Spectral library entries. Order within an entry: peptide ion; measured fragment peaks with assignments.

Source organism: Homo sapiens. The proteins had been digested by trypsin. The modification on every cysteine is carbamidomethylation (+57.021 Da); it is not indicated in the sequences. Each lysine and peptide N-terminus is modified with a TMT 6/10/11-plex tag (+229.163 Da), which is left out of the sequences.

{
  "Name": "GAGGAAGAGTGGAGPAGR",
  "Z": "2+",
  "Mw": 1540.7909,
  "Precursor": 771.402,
  "peak_mz": [119.905, 175.119, 197.581, 230.170, 287.193, 330.233, 358.226, 400.229, 415.252, 440.224, 472.273, 515.316, 543.305, 575.973, 614.349, 671.365, 742.405, 799.410, 928.467, 999.486, 1014.513, 1085.548, 1142.572, 1184.574, 1312.641, 1383.676, 1386.685],
  "h": [0.148, 0.352, 0.133, 1.000, 0.476, 0.337, 0.325, 0.164, 0.179, 0.199, 0.218, 0.304, 0.576, 0.149, 0.335, 0.503, 0.329, 0.191, 0.180, 0.218, 0.199, 0.201, 0.226, 0.668, 0.201, 0.876, 0.663],
  "ion": ["", "y1", "", "intact tag", "b1", "a2", "b2", "y4", "b3", "y5-NH3", "b4", "a5", "b5", "", "b6", "b7", "b8", "", "y12", "y13", "b12", "b13", "b14", "y16", "", "", ""]
}
How sure: confident, 99%

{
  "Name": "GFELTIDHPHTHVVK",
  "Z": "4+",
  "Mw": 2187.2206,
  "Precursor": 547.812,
  "peak_mz": [102.055, 110.072, 120.081, 159.092, 166.061, 187.144, 207.124, 209.140, 225.097, 230.170, 235.119, 239.114, 253.092, 287.190, 354.168, 376.276, 406.267, 434.260, 475.345, 489.358, 523.820, 535.309, 563.302, 572.288, 574.327, 574.411, 606.303, 648.390, 661.412, 676.387, 711.473, 759.420, 777.431, 812.521, 865.493, 936.541, 939.549, 1005.536, 1094.664, 1142.600],
  "h": [0.037, 1.000, 0.072, 0.085, 0.078, 0.068, 0.083, 0.038, 0.035, 0.350, 0.405, 0.094, 0.099, 0.099, 0.042, 0.462, 0.087, 0.191, 0.642, 0.118, 0.037, 0.164, 0.589, 0.029, 0.030, 0.251, 0.158, 0.042, 0.034, 0.228, 0.137, 0.091, 0.196, 0.094, 0.038, 0.124, 0.122, 0.195, 0.386, 0.042],
  "ion": ["imm E", "imm H", "imm F", "", "", "", "HP-CO internal", "", "DH-CO internal", "intact tag", "HP internal", "HT internal", "DH internal", "b1", "", "y1", "a2", "b2", "y2", "", "y7++", "a3", "b3", "", "", "y3", "", "a4", "", "b4", "y4", "b5-H2O", "b5", "y5", "", "", "", "b7", "", "b8"]
}
How sure: confident, 99%

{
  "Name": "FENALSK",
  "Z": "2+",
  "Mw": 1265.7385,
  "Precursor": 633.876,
  "peak_mz": [104.703, 110.071, 112.086, 116.062, 140.601, 173.150, 175.118, 211.303, 230.171, 248.181, 263.271, 296.283, 349.242, 362.494, 376.276, 377.240, 381.490, 463.307, 478.288, 506.283, 576.394, 620.318, 663.367, 691.364, 761.472, 776.448, 804.445, 890.520, 909.489, 1037.585, 1112.632],
  "h": [0.070, 0.095, 0.064, 0.062, 0.068, 0.084, 0.072, 0.059, 1.000, 0.065, 0.052, 0.061, 0.116, 0.069, 0.094, 0.224, 0.067, 0.274, 0.073, 0.213, 0.132, 0.266, 0.098, 0.204, 0.103, 0.065, 0.234, 0.078, 0.069, 0.098, 0.668],
  "ion": ["", "", "", "", "", "", "", "", "intact tag", "", "", "", "a1", "", "y1", "b1", "", "y2", "a2", "b2", "y3", "b3", "a4", "b4", "y5", "a5", "b5", "y6", "", "", ""]
}
How sure: confident, 99%

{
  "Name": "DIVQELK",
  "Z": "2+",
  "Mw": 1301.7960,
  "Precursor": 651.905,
  "peak_mz": [136.076, 155.081, 173.149, 175.119, 183.149, 186.153, 188.160, 230.170, 273.212, 301.208, 345.197, 368.231, 376.275, 425.249, 430.288, 448.276, 458.282, 489.360, 517.294, 535.307, 557.351, 618.402, 670.375, 685.408, 698.370, 746.464, 786.463, 814.450, 833.444, 845.530, 861.429, 918.455, 927.532, 958.613, 1002.508, 1073.567, 1144.574, 1146.604, 1147.641, 1148.665],
  "h": [0.302, 0.127, 0.060, 0.488, 0.061, 0.064, 0.113, 1.000, 0.295, 0.240, 0.847, 0.182, 0.330, 0.169, 0.219, 0.122, 0.474, 0.309, 0.053, 0.259, 0.413, 0.166, 0.134, 0.229, 0.349, 0.249, 0.104, 0.359, 0.054, 0.219, 0.131, 0.383, 0.127, 0.136, 0.063, 0.063, 0.259, 0.120, 0.165, 0.223],
  "ion": ["", "", "", "", "", "", "", "intact tag", "", "", "b1", "", "y1", "", "a2", "", "b2", "y2", "", "", "b3", "y3", "", "b4", "", "y4", "", "b5", "", "y5", "", "", "b6", "y6", "", "", "", "", "", ""]
}
How sure: confident, 99%